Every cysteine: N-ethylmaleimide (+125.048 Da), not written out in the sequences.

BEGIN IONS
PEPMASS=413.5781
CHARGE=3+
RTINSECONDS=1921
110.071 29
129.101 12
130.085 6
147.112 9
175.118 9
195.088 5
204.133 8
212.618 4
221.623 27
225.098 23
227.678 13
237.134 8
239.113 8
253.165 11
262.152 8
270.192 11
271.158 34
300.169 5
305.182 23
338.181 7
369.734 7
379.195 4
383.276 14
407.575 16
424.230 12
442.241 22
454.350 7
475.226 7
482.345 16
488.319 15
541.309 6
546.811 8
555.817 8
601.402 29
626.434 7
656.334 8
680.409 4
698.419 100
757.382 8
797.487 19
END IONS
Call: LRLVTDVHTGK
Confidence: confident
PTMs: none; Formula: C54H95N17O16; Mass error: -1.5 ppm; Explained intensity: 78%; Bond coverage: 9 of 10; Order not shown by the fragments: L1-R2
Interpreted peaks: 698.42 is b6, 271.16 is y5++, 110.07 is immonium H, 221.62 is y4++, 305.18 is y3, 442.24 is y4, 797.49 is b7, 407.58 is parent-H2O+++, 482.35 is b4, 383.28 is b3, 424.23 is y4-H2O, 129.10 is y1-H2O, 270.19 is b2, 253.17 is b2-NH3, 147.11 is y1, 237.13 is internal VH, 262.15 is y5-H2O++, 656.33 is y6, 239.11 is internal HT, 204.13 is y2, 546.81 is b10++, 757.38 is y7, 338.18 is internal VHT, 454.35 is a4, 130.09 is y1-NH3, 541.31 is y5, 212.62 is y4-H2O++, 680.41 is b6-H2O, 379.20 is y7++

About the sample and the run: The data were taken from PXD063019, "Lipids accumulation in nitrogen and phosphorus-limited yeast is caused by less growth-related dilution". Species in the dataset: Yarrowia lipolytica and Rhodotorula toruloides. Sample details: strain: IFO0880; material: cells; method: label-free data-dependent acquisition, Orbitrap Fusion Lumos. The digestion used trypsin. Precursors were fragmented using HCD.